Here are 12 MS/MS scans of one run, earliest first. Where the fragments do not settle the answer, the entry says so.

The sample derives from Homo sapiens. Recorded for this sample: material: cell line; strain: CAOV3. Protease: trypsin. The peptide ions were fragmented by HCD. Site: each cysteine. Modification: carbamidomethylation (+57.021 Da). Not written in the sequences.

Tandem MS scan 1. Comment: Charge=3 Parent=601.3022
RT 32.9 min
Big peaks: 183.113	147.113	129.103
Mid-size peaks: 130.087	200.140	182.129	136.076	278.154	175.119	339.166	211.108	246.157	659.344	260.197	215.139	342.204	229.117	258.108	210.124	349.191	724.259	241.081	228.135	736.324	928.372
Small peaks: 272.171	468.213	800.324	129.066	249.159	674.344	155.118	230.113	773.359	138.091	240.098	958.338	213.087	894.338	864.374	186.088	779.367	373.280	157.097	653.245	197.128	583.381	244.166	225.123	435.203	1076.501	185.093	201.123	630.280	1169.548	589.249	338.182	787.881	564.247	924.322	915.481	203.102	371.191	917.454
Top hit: QVQELQGQRQEEAMK
P(correct): 90%
Peak annotations: y1-H2O (129.103), y1-NH3 (130.087), y1 (147.113), a2 (200.140), b2-H2O (210.124), b2-NH3 (211.108), b2 (228.135), y2 (278.154), b3-H2O (338.182), b3-NH3 (339.166), y3 (349.191), internal QEL (371.191), b4-NH3 (468.213), y13-NH3^2 (779.367), y13^2 (787.881)

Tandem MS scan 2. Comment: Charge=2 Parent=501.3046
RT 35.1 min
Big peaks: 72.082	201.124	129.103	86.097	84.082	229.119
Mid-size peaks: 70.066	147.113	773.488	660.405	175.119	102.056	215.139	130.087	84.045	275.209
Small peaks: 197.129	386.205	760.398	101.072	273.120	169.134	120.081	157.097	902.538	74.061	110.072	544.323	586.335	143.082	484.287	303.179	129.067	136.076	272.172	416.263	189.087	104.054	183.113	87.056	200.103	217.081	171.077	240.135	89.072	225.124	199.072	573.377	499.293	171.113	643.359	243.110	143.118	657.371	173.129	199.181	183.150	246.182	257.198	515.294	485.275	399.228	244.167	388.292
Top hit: VEISNAIKK
P(correct): 99%
Peak annotations: imm(V) (72.082), imm(E-H2O) (84.045), imm(K-NH3) (84.082), imm(L/I) (86.097), imm(N) (87.056), imm(E) (102.056), y1-H2O (129.103), y1-NH3 (130.087), y1 (147.113), a2 (201.124), b2 (229.119), y2-H2O (257.198), internal SNA (273.120), y2 (275.209), internal ISNA (386.205), y3 (388.292), y5 (573.377), y6 (660.405), y7 (773.488), y8 (902.538)

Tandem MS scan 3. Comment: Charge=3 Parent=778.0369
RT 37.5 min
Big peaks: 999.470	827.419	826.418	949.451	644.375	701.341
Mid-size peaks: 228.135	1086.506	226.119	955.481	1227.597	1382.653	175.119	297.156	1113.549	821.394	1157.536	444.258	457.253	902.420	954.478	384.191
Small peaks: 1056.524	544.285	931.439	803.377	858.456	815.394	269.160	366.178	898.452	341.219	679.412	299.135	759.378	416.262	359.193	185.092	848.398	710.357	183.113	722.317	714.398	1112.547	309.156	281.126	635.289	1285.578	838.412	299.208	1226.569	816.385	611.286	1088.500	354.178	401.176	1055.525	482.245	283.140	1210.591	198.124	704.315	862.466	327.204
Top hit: TPGHQNSVQPGAASPSNPCPATR with an M+1 precursor
P(correct): 90%
Peak annotations: y1 (175.119), internal SP (185.092), internal QP-CO (198.124), internal QP (226.119), a3 (228.135), internal PSN-H2O (281.126), internal QPG (283.140), internal PGAA (297.156), internal PSN (299.135), internal QPGA (354.178), internal PGAAS (384.191), y4 (444.258), b6 (635.289), y6 (701.341), b7-H2O (704.315), b7 (722.317), b8-H2O (803.377), y7 (815.394), b8 (821.394), y8 (902.420), b9-H2O (931.439), b9 (949.451), y9 (999.470), y10 (1086.506), y11 (1157.536), b13-H2O (1227.597), y14 (1382.653)

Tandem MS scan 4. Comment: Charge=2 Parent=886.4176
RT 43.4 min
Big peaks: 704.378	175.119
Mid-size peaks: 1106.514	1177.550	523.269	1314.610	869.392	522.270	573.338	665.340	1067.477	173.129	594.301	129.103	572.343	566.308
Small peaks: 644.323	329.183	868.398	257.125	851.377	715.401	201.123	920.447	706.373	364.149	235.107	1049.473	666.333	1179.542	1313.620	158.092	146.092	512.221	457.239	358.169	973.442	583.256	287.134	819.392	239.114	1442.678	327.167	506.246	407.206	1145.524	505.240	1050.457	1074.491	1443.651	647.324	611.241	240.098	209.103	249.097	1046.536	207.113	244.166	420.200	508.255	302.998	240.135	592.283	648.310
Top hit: TVQQHAGETDPVTTMR with an M+1 precursor
P(correct): 90%
Peak annotations: y1-NH3 (158.092), a2 (173.129), y1 (175.119), b2 (201.123), internal HA (209.103), internal QQ (257.125), b3 (329.183), y3 (407.206), b4 (457.239), y4 (508.255), a5 (566.308), b5 (594.301), b6-H2O (647.324), b6-NH3 (648.310), b6 (665.340), y6 (704.378), y7 (819.392), y8 (920.447), b10-NH3 (1050.457), b10 (1067.477), y10 (1106.514), y11 (1177.550), y12 (1314.610), y13 (1442.678)

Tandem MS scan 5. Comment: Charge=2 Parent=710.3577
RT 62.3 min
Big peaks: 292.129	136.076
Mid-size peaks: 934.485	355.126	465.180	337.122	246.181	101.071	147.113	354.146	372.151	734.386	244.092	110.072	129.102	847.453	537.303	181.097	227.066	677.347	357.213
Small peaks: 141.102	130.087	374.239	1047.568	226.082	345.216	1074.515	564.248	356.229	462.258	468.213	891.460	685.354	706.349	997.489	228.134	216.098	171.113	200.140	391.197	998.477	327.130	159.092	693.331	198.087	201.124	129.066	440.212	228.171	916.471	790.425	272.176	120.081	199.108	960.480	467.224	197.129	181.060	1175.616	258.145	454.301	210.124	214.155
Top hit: QDQISGLSQSEVK with an M+1 precursor
P(correct): 90%
Peak annotations: a1 (101.071), y1-H2O (129.102), y1-NH3 (130.087), y1 (147.113), internal GL (171.113), internal IS (201.124), a2 (216.098), b2-H2O (226.082), b2-NH3 (227.066), y2-H2O (228.171), b2 (244.092), y2 (246.181), internal ISG (258.145), b3-NH3 (355.126), y3-H2O (357.213), b3 (372.151), y4 (462.258), b4-H2O (467.224), b4-NH3 (468.213), y6 (677.347), y7 (790.425), y8 (847.453), y9-H2O (916.471), y9 (934.485), y10 (1047.568)

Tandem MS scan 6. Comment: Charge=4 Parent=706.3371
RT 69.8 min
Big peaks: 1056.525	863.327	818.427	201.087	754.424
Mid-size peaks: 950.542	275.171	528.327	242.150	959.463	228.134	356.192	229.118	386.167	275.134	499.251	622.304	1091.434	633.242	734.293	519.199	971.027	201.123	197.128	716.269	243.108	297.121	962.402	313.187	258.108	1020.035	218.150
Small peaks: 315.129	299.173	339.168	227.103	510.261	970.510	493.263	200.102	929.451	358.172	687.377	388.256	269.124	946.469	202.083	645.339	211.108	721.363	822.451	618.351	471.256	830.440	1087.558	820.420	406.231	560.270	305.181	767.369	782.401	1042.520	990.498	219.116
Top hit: RCSDNTEVEVSN(+0.98)LENKQPVESTSAK
P(correct): 40%
Close rivals: RCSDNTEVEVSNLEN(+0.98)KQPVESTSAK (30%); RCSDNTEVEVSNLENKQPVESTSAK with an M+1 precursor (25%); RCSDNTEVEVSNLENKQ(+0.98)PVESTSAK (10%)
Peak annotations (best match): y2-NH3 (201.123), y2 (218.150), y3 (305.181), b3-H2O (386.167), y4 (406.231), y5 (493.263), b4 (519.199), y6 (622.304), b5 (633.242), b6-H2O (716.269), y7 (721.363), b6 (734.293), y8 (818.427), b7 (863.327), y9-NH3 (929.451), b8 (962.402), b9 (1091.434)

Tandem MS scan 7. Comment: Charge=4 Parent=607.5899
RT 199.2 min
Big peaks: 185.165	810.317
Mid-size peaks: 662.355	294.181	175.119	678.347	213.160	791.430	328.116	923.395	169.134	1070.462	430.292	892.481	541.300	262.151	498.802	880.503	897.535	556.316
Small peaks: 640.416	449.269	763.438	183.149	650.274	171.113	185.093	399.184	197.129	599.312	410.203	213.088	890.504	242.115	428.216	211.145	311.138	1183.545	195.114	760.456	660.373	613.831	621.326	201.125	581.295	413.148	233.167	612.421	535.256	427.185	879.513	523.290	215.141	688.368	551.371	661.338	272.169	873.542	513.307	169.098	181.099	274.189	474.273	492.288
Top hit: VLPPVPTEGLTPDDVPALADRVR
P(correct): 90%
Peak annotations: y1 (175.119), a2 (185.165), b2 (213.160), y2 (274.189), internal PPV (294.181), internal PDD (328.116), internal PDDV (427.185), y3 (430.292), y8^2 (449.269), internal PPVPT (492.288), y9^2 (498.802), y10^2 (556.316), internal PVPTEG (581.295), y11^2 (613.831), internal PPVPTE (621.326), y12^2 (662.355), y8-H2O (879.513), y8-NH3 (880.503), b9 (890.504), y8 (897.535)

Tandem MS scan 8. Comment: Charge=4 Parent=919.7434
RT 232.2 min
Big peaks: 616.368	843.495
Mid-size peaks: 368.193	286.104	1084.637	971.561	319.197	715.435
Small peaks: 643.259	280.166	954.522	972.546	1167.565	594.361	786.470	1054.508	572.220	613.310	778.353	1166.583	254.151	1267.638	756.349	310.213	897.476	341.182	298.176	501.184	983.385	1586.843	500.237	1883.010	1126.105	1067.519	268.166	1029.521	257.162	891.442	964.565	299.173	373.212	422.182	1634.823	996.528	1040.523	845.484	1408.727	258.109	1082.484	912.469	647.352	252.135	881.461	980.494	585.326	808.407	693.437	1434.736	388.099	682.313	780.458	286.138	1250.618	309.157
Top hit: DSTPVIANVVSLASAPAAQPTVN(+0.98)SNSVLQGAVPTVTAK
P(correct): 45%
Close rivals: DSTPVIANVVSLASAPAAQPTVNSN(+0.98)SVLQGAVPTVTAK (35%); DSTPVIANVVSLASAPAAQ(+0.98)PTVNSNSVLQGAVPTVTAK (5%); something else (15%)
The doubt is over which residue is modified.
Peak annotations (best match): internal AVP (268.166), internal TPV-H2O (280.166), b3-H2O (286.104), internal STP (286.138), internal TPV (298.176), internal IAN (299.173), internal PVI (310.213), y3 (319.197), internal PAAQ (368.193), b5 (500.237), a6 (585.326), internal PVIANV (594.361), b6 (613.310), y6 (616.368), y7 (715.435), y8 (786.470), y9 (843.495), b9 (897.476), y10-NH3 (954.522), y10 (971.561), b10 (996.528), y11 (1084.637), y23^2 (1126.105), b15-NH3 (1408.727), y16 (1586.843)

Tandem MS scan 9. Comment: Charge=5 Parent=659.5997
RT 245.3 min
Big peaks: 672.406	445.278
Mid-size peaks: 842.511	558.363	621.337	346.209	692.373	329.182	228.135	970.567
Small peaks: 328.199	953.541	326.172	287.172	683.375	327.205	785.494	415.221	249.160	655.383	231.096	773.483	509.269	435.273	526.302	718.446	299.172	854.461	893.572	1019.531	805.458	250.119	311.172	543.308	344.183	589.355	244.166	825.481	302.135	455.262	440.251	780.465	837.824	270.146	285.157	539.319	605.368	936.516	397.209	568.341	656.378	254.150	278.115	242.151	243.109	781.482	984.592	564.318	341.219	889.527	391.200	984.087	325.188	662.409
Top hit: LTEAKPVDKVKLIKEIKNYIQGINLVQAK
P(correct): 90%
Peak annotations: internal IN (228.135), internal TE (231.096), internal IQ (242.151), internal NY-CO (250.119), internal NY (278.115), internal GIN (285.157), internal IQG (299.172), internal TEA (302.135), b3-H2O (326.172), internal NLV (327.205), y3-H2O (328.199), y3-NH3 (329.182), internal INL (341.219), b3 (344.183), y3 (346.209), internal NYI (391.200), b4-H2O (397.209), b4 (415.221), internal KPVD (440.251), y4 (445.278), internal NLVQ (455.262), internal PVDKV (539.319), b5 (543.308), y5 (558.363), b11^2 (605.368), y6-NH3 (655.383), y6 (672.406), b13^2 (718.446), b14-H2O^2 (773.483), y7 (785.494), y8-NH3 (825.481), y8 (842.511), b8 (854.461), y9-NH3 (953.541), y9 (970.567)

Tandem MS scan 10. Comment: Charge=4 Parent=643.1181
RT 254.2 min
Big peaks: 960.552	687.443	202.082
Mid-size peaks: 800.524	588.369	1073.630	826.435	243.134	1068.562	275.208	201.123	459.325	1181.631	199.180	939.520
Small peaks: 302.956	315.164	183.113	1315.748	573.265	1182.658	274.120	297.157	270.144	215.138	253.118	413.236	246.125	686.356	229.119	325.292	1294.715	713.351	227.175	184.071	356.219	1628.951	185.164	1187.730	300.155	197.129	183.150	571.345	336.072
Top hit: NSLDELRAQIIELLCIVEALKK with an M+1 precursor
P(correct): 90%
Peak annotations: internal SL-H2O (183.113), b2-H2O (184.071), internal II-CO (199.180), internal SL (201.123), b2 (202.082), internal EL-CO (215.138), internal II (227.175), internal LD (229.119), internal EL (243.134), internal LC-CO (246.125), internal LC (274.120), y2 (275.208), b3-H2O (297.157), internal VEA (300.155), b3 (315.164), internal IIE (356.219), internal IVEA (413.236), y4 (459.325), y5-NH3 (571.345), y5 (588.369), y6 (687.443), y7 (800.524), y8 (960.552), y9 (1073.630), y11 (1315.748)

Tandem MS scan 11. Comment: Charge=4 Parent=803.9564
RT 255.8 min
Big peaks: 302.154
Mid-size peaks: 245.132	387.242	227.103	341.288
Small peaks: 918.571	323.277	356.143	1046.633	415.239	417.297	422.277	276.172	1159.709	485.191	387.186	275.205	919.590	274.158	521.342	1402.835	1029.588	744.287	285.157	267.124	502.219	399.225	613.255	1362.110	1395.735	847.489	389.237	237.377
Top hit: IMGIPEEEQMGLLRVISGVLQLGNIVFKK with an M+1 precursor
P(correct): 90%
Peak annotations: internal PE (227.103), b2 (245.132), a3 (274.158), y2 (275.205), internal FK (276.172), b3 (302.154), internal PEE (356.143), y10^3 (387.242), b4 (415.239), y3 (422.277), y4 (521.342), internal PEEEQM (744.287), y8 (918.571), y9 (1046.633), y10 (1159.709), y13 (1402.835)

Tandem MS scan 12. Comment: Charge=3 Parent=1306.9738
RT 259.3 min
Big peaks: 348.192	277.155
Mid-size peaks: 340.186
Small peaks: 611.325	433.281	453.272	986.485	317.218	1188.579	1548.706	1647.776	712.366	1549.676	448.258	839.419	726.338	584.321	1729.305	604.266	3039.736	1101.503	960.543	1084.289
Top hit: IYAIPIEIMQGTGEELFDHIVSCISDFLDYMGIK with an M+1 precursor
P(correct): 80%
Close rivals: IYAIPIEIMQ(+0.98)GTGEELFDHIVSCISDFLDYMGIK (10%)
The extra dalton could be deamidation or an isotope peak.
Peak annotations (best match): b2 (277.155), y3 (317.218), internal PIE (340.186), b3 (348.192), y4 (448.258), internal IPIE (453.272), y5 (611.325), internal PIEIMQ (712.366), y6 (726.338), y7 (839.419), y8 (986.485), y10 (1188.579), y13 (1548.706), y14 (1647.776), y30^2 (1729.305)